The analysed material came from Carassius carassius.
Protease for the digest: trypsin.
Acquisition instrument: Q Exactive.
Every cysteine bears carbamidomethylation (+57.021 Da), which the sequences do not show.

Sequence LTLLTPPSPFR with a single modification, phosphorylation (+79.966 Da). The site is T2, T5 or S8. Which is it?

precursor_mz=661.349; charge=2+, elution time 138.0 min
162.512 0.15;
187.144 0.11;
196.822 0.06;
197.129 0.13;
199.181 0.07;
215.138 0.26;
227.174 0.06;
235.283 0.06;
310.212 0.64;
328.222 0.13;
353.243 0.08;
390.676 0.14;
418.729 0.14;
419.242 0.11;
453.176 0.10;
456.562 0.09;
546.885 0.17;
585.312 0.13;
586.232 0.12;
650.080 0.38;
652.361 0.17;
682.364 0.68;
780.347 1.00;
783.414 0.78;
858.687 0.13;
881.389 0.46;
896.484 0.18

With the modification on S8 there is a fit to y6++ at 390.676, y4 at 586.232 and y6 at 780.347; with it on T5 there is not. The assignment to S8 agrees with b2 at 215.138, y6 at 780.347 and y7 at 881.389, while the assignment to T2 does not. The position is S8, as in LTLLTPPS(ph)PFR.

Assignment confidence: confident, 99%
Matched peaks:
y6	780.347
y7-H3PO4	783.414
y6-H3PO4	682.364
b3-H2O	310.212
y7	881.389
b2	215.138
y6++	390.676
y5-H3PO4	585.312
b3	328.222
b2-H2O	197.129
y4	586.232
y3	419.242
a2	187.144
int(LL-CO)	199.181
int(LL)	227.174